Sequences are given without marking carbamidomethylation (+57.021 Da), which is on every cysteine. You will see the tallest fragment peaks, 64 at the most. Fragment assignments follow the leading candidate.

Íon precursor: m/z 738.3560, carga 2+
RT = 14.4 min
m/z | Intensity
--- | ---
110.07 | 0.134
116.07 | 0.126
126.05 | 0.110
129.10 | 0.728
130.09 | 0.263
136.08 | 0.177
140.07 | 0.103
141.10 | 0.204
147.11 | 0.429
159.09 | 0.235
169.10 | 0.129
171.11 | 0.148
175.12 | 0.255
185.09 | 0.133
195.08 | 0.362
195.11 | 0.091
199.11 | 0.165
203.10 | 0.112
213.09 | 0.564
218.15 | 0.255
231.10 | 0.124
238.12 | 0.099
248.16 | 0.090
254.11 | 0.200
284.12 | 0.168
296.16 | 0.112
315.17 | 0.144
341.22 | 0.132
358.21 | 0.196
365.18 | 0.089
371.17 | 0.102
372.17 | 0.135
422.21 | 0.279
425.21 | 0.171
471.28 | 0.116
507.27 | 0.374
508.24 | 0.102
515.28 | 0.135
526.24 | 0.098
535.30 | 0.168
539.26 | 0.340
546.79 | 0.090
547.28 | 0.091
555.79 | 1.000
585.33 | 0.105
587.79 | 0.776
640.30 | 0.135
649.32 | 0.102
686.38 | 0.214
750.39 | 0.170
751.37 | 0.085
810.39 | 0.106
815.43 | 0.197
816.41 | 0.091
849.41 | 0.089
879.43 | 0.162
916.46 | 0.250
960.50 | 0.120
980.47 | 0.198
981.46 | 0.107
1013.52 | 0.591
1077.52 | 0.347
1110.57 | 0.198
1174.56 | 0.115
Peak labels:
129.10: y1-H2O
130.09: y1-NH3
147.11: y1
203.10: a2
213.09: b2-H2O
218.15: y2
231.10: b2
284.12: b3-H2O
296.16: internal PPT
358.21: y4-CH4SO
365.18: y3
422.21: y4
507.27: y10-CH4SO(2+)
535.30: y5
539.26: y10(2+)
555.79: y11-CH4SO(2+)
587.79: y11(2+)
640.30: internal PPTETN
649.32: y6
686.38: y7-CH4SO
750.39: y7
879.43: y8
980.47: y9
1013.52: y10-CH4SO
1077.52: y10
1174.56: y11
Assignment: ETAPPTETNLGM[Oxidation]AK [99%]
PTMs: oxidation on M12
Elemental formula: C61H102N16O24S
Monoisotopic mass: 1474.6974 Da
Mass error: +0.1 ppm
Intensity explained: 60%
Backbone bonds with an ion: 12 of 13
Protein match: Microtubule-associated protein 4 (Map4, P27546)
Residues: 459-472
Observed mass: 1474.697 Da
Residues whose order the peaks leave open: E1-T2

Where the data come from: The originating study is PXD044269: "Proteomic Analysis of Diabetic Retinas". Species: Mus musculus. The sample: strain: C57BL/6J; material: retina; extract: global proteome (no glycan enrichment). Protein cleavage by trypsin. MS2 spectra: HCD, acquired on LTQ Orbitrap Velos.